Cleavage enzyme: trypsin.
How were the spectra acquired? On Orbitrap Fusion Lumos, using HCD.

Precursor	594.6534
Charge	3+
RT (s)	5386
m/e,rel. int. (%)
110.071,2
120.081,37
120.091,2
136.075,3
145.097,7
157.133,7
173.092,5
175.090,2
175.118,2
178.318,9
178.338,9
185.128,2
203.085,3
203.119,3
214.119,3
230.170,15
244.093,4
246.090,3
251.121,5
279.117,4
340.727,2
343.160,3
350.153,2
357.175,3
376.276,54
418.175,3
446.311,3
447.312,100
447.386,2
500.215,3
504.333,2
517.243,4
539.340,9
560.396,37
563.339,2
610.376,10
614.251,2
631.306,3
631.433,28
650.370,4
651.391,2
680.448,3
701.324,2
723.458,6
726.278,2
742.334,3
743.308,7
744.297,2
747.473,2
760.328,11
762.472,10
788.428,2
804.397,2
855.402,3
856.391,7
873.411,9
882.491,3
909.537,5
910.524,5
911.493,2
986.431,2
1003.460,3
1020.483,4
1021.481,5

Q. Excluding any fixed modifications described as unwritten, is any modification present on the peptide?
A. Reportable modification: yes; a TMT 6/10/11-plex tag on K14.

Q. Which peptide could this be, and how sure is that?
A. TAMNVNEIFMAIAK(tmt) [firm, 99%]

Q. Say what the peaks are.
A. 447.31 = y2 | 376.28 = y1 | 120.08 = immonium F | 560.40 = y3 | 631.43 = y4 | 230.17 = cleaved tag | 760.33 = b7 | 762.47 = y5 | 873.41 = b8 | 743.31 = b7-NH3 | 145.10 = a2 | 157.13 = internal AI-CO | 856.39 = b8-NH3 | 173.09 = b2 | 251.12 = internal FM-CO | 1021.48 = b9 isotope | 909.54 = y6 | 244.09 = internal NE | 517.24 = b5 | 1020.48 = b9 | 279.12 = internal FM | 418.18 = b4 | 214.12 = internal NV | 855.40 = b8-H2O | 246.09 = internal MN | 1003.46 = b9-NH3 | 500.22 = b5-NH3 | 203.09 = internal AM | 357.18 = internal NEI | 343.16 = internal VNE | 175.09 = internal AM-CO | 185.13 = internal AI | 350.15 = internal FMA

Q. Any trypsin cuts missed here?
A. Zero missed sites.

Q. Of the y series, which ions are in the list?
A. y1, y2, y3, y4, y5 and y6.

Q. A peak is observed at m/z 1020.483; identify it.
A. The signal at m/z 1020.483 corresponds to b9, namely the first 9 residues (TAMNVNEIF), charge 1+.